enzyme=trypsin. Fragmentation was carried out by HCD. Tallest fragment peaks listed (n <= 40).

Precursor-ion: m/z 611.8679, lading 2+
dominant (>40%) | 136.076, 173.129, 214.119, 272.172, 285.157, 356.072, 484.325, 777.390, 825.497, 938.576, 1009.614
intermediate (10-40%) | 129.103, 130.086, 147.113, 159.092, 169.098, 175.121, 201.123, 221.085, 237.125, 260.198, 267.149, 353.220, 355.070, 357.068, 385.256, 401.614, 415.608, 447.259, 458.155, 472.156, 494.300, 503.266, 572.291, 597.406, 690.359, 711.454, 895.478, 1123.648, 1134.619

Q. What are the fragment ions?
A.
mz,ion
175.121,y1
272.172,y2
385.256,y3
484.325,y4
597.406,y5
711.454,y6
825.497,y7
938.576,y8
1009.614,y9
1123.648,y10
214.119,b2
285.157,b3
267.149,b3-H2O

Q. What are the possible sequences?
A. VNALNNIVLPR
Confidence in the match: very high

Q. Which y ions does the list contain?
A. y1, y2, y3, y4, y5, y6, y7, y8, y9 and y10.

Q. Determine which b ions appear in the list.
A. b2 and b3.

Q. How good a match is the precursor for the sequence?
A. The error is +1.5 ppm relative to the theoretical m/z of 611.8670.